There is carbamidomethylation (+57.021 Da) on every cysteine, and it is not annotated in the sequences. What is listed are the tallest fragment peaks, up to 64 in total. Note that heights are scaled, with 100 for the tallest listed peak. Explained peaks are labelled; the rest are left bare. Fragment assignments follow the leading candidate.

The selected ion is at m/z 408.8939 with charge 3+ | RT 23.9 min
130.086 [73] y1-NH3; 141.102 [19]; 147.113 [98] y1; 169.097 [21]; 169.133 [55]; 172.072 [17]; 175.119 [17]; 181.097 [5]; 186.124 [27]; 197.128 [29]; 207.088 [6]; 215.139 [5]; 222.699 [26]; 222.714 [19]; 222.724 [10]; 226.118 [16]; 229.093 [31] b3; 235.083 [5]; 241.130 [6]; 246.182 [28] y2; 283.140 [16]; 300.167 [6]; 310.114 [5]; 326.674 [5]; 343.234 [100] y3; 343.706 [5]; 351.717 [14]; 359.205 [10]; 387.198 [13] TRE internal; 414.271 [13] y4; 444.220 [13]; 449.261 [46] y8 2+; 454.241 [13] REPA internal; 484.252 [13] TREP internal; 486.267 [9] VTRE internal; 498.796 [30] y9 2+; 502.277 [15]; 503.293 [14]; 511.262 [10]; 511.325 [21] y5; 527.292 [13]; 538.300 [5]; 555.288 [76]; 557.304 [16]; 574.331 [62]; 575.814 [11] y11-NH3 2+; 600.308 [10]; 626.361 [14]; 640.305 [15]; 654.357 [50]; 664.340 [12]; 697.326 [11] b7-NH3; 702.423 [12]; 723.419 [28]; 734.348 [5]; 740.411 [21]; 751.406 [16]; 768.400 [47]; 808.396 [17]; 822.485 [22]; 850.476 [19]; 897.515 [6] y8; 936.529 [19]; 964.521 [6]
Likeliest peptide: GGNVTREPAPVK
ID confidence: 0.99
Mods: none
Monoisotopic mass: 1223.6622 Da
Precursor mass error: -1.9 ppm
Bonds covered: 7 of 11
Protein's organism: Cajanus cajan
Order not shown by the fragments: G1-N3, T5-E7

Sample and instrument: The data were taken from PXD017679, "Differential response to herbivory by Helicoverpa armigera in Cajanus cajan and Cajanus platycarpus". Derived from Cajanus cajan. Sample details: material: leaf. The enzyme used for digestion was trypsin. MS/MS acquired on Q Exactive HF.